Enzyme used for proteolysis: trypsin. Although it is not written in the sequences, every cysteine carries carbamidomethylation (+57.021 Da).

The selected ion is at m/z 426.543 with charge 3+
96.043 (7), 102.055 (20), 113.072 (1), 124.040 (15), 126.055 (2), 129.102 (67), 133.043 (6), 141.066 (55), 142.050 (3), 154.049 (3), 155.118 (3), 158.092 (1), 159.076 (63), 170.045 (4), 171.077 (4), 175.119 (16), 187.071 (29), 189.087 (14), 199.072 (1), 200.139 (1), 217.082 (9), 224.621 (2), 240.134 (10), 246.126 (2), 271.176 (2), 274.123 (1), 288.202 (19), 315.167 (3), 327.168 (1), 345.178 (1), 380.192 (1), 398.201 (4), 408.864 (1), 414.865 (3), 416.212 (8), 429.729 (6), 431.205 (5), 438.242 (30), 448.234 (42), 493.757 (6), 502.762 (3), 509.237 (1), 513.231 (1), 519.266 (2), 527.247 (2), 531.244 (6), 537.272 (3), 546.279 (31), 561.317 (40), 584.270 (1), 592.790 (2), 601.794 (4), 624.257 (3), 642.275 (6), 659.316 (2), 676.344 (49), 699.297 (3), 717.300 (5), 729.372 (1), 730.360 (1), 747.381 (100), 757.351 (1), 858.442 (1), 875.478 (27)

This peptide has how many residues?
Residues: 11.

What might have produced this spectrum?
GESEKADLCLR
Est. probability: 99%

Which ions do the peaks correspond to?
| m/z | ion |
|---|---|
| 102.055 | immonium E |
| 133.043 | immonium C(cam) |
| 158.092 | y1-NH3 |
| 159.076 | a2 |
| 175.119 | y1 |
| 187.071 | b2 |
| 189.087 | ES-CO internal |
| 199.072 | ES-H2O internal |
| 200.139 | KA internal |
| 217.082 | ES internal |
| 224.621 | y3²⁺ |
| 246.126 | LC-CO internal |
| 271.176 | y2-NH3 |
| 274.123 | LC internal |
| 288.202 | y2 |
| 315.167 | KAD internal |
| 327.168 | SEK-H2O internal |
| 345.178 | SEK internal |
| 416.212 | SEKA internal |
| 429.729 | y7-NH3²⁺ |
| 431.205 | y3-NH3 |
| 438.242 | y7²⁺ |
| 448.234 | y3 |
| 493.757 | y8-H2O²⁺ |
| 502.762 | y8²⁺ |
| 513.231 | b5-H2O |
| 531.244 | b5 |
| 537.272 | y9-H2O²⁺ |
| 546.279 | y9²⁺ |
| 561.317 | y4 |
| 584.270 | b6-H2O |
| 601.794 | y10-H2O²⁺ |
| 659.316 | y5-NH3 |
| 676.344 | y5 |
| 699.297 | b7-H2O |
| 717.300 | b7 |
| 729.372 | y6-H2O |
| 730.360 | y6-NH3 |
| 747.381 | y6 |
| 858.442 | y7-NH3 |
| 875.478 | y7 |

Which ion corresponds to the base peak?
m/z 747.381, ion y6, the last 6 residues (ADLCLR), charge 1+.